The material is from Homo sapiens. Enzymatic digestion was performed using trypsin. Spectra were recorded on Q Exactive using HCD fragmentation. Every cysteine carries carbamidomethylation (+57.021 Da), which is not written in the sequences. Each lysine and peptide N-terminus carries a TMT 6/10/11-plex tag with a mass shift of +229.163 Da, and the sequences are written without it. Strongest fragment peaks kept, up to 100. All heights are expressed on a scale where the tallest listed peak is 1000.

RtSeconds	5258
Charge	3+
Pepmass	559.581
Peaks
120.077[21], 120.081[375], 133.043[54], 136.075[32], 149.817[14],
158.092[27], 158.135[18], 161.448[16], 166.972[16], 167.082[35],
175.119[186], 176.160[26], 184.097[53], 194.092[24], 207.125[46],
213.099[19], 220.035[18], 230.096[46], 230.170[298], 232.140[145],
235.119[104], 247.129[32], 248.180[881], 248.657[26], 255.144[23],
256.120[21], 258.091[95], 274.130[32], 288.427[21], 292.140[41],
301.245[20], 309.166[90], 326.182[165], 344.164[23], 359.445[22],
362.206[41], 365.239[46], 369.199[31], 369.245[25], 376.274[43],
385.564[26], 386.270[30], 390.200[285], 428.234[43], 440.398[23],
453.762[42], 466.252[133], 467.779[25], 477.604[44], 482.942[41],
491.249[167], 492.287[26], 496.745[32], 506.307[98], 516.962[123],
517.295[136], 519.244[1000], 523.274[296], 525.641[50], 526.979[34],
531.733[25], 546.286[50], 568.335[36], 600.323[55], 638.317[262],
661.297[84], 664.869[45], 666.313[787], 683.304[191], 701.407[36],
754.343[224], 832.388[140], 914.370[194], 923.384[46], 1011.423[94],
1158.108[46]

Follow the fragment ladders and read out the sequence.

Precursor m/z 559.581 at 3+ works out to 1675.721 Da neutral mass.

We read the y series from the C-terminus, starting from water plus a proton (19.018):
y1 175.119: +156.101 = R
y2 232.140: +57.021 = G
y3 369.199: +137.059 = H
y4 466.252: +97.053 = P
y5 523.274: +57.022 = G
y6 683.304: +160.030 = C(+57.02)
y7 754.343: +71.039 = A
y8 914.370: +160.027 = C(+57.02)
y9 1011.423: +97.053 = P
Spacing between the final y ion and MH+: 665.31 = a stretch of undetermined residues

From the N-terminus, the b series, with one proton (1.007) as its origin:
b1 390.200: +389.193 = C(+57.02) with the terminal +229.16
b2 519.244: +129.044 = E
b3 666.313: +147.069 = F

We match the spectrum to CEFPCACGPHGR, calculated mass 1675.722 Da.

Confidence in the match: very high, 99%
Peak labels: 120.081 [F immonium], 133.043 [C(cam) immonium], 158.092 [y1-NH3], 175.119 [y1], 207.125 [int. PH-CO], 230.096 [int. PC-CO], 230.170 [whole tag], 232.140 [y2], 235.119 [int. PH], 258.091 [int. PC], 292.140 [int. GPH], 362.206 [a1], 369.199 [y3], 390.200 [b1], 466.252 [y4], 491.249 [a2], 519.244 [b2], 523.274 [y5], 638.317 [a3], 666.313 [b3], 683.304 [y6], 754.343 [y7], 914.370 [y8], 1011.423 [y9]